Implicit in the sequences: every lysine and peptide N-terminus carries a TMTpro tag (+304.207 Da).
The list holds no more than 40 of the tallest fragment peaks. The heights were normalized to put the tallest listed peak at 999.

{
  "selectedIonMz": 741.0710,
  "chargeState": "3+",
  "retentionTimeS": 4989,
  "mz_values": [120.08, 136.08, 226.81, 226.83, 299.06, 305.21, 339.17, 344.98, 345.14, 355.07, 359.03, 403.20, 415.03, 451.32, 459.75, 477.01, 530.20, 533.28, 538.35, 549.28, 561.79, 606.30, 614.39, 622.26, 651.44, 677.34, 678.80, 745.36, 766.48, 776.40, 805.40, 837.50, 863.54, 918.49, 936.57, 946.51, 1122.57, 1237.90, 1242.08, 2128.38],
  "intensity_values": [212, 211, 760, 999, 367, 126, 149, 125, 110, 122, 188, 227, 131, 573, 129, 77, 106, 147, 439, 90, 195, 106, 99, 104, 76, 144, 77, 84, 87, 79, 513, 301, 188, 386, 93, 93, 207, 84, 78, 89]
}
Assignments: 451.32 y1 +K | 538.35 y2 +S | 651.44 y3 +I | 837.50 y5 +GE | 936.57 y6 +V | 549.28 b2 +EN(deam) | 606.30 b3 +G | 677.34 b4 +A | 805.40 b5 +Q | 918.49 b6 +L | 1122.57 b8 +FG | 120.08 imm(F) | 136.08 imm(Y) | 305.21 intact tag
Match: EN(deam)GAQLFGYVGEISK
P(correct): 98%
Other possibilities: none
Modifications: deamidation on N2 | Chemical formula: C88[13C]14H159N19[15N]4O31 | Monoisotopic mass: 2220.1923 Da | Error: -0.5 ppm | Bond coverage: 11 of 14 | Source protein: Penicillin-binding protein (Bd2460, Q6MKD9) | Protein positions: 168-182 | Order not shown by the fragments: E1-N2, F7-G8, G11-E12

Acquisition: Digest: trypsin. Recorded on Orbitrap Fusion Lumos.